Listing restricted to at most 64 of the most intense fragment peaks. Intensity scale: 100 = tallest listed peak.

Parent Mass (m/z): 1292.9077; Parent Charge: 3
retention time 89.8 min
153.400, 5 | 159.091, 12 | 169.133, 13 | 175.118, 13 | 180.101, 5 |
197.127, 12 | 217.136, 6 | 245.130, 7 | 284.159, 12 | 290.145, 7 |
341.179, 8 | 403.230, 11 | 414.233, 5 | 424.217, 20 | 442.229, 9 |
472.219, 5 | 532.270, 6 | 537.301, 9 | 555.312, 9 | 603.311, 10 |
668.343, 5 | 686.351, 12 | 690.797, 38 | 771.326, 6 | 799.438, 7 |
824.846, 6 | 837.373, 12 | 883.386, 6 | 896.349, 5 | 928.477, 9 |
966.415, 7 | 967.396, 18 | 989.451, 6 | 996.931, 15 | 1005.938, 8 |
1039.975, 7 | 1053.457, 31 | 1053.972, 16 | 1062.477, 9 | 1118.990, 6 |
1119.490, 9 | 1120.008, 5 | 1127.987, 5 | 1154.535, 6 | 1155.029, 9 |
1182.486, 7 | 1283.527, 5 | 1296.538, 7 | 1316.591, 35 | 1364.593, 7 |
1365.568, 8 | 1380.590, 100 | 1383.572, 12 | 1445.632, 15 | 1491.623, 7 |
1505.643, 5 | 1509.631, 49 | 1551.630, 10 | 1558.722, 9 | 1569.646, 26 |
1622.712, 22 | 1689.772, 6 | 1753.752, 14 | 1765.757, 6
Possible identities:
1. LM(+15.99)DYGYHAPTMSWPVSGTLMIEPTESESM(+15.99)AELDR - 0.95
Chemical formula: C167H254N40O58S4
Calculated mass: 3875.7039 Da
Mass error: -0.7 ppm
Matched intensity: 82%
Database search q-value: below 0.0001
Species: Marchantia polymorpha
Precursor neutral mass: 3875.701 Da
Annotation: imm W (159.091) | y1 (175.118) | b2-CH4SO (197.127) | int(LM-CO) (217.136) | int(LM) (245.130) | int(PVS) (284.159) | y2 (290.145) | int(PVSG) (341.179) | y3 (403.230) | int(PVSGT) (442.229) | y4 (532.270) | int(PVSGTL) (555.312) | y5 (603.311) | y12^2 (690.797) | b14-H2O^2 (824.846) | y7 (837.373) | b15^2 (883.386) | b7 (896.349) | y8 (966.415) | b8 (967.396) | y9-CH4SO (989.451) | b18-H2O^2 (996.931) | b18^2 (1005.938) | y9 (1053.457) | b19^2 (1062.477) | b20-H2O^2 (1118.990) | b20-H2O^2 M+1 (1119.490) | b20^2 (1127.987) | y21^2 (1154.535) | y21^2 M+1 (1155.029) | y10 (1182.486) | y11 (1283.527) | b11 (1296.538) | y12-CH4SO (1316.591) | b12-H2O (1365.568) | y12 (1380.590) | b12 (1383.572) | y13-CH4SO (1445.632) | y13-H2O (1491.623) | b13-CH4SO (1505.643) | y13 (1509.631) | b13-H2O (1551.630) | y14-CH4SO (1558.722) | b13 (1569.646) | y14 (1622.712) | y15 (1753.752) | b15 (1765.757)

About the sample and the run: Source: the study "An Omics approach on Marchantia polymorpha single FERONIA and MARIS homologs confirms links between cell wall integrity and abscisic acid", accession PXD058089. The sample analysed here came from Marchantia polymorpha. Experimental condition: run type: fraction series; material: thallus with rhizoids; pooled conditions: Tak-1, Tak-2, Mpfer-1, Mpmri-1; extract: strong cation exchange fractionation; fraction: SCX fraction 8. Proteolysis: trypsin. Instrument: Q Exactive Plus; fragmentation: HCD.